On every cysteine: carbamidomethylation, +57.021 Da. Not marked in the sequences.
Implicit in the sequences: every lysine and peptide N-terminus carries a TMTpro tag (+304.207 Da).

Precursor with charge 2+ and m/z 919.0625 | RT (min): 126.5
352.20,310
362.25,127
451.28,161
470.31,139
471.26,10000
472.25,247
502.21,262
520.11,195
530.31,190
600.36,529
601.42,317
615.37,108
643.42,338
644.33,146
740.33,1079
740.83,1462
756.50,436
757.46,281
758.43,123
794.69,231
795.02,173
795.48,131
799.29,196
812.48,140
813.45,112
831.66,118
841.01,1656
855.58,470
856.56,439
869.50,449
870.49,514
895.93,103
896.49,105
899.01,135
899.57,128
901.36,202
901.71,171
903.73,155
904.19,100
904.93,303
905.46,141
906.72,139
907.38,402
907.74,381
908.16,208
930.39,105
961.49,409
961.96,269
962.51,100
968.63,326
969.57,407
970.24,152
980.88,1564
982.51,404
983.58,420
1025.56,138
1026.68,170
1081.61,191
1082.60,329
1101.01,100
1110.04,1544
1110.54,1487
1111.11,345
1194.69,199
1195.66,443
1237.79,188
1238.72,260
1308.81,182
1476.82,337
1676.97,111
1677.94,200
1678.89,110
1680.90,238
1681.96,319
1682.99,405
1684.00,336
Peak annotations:
m/z 600.36: y(5)
m/z 869.50: y(8)
m/z 982.51: y(9)
m/z 643.42: b(4)
m/z 756.50: b(5)
m/z 855.58: b(6)
m/z 968.63: b(7)
m/z 1237.79: b(10)
m/z 1308.81: b(11)
m/z 502.21: a(3)
m/z 644.33: b(4) M+1
Best hit: GPALLVLGPDAIQLR
Confidence in the match: strong, 90%
Calculated mass: 1836.1158 Da

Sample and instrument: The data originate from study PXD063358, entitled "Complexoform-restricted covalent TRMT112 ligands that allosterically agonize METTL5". organism=Homo sapiens. Recorded for this sample: strain: Ramos; material: cells; extract: streptavidin enrichment of probe-labelled proteins (protein-directed ABPP); method: TMT multiplex, MS3, Orbitrap; multiplexed conditions: DMSO or competitors FWG-1A, FWG-1B, FWG-2A, FWG-2B (50 µM, 3 h) followed by alkyne probes FWG-3A, FWG-3B, FWG-4A, FWG-4B (10 µM, 1 h); fraction: 09. enzyme=trypsin. Tandem mass spectra were obtained by CID. Fragment masses are of low resolution, good to about 0.5 m/z.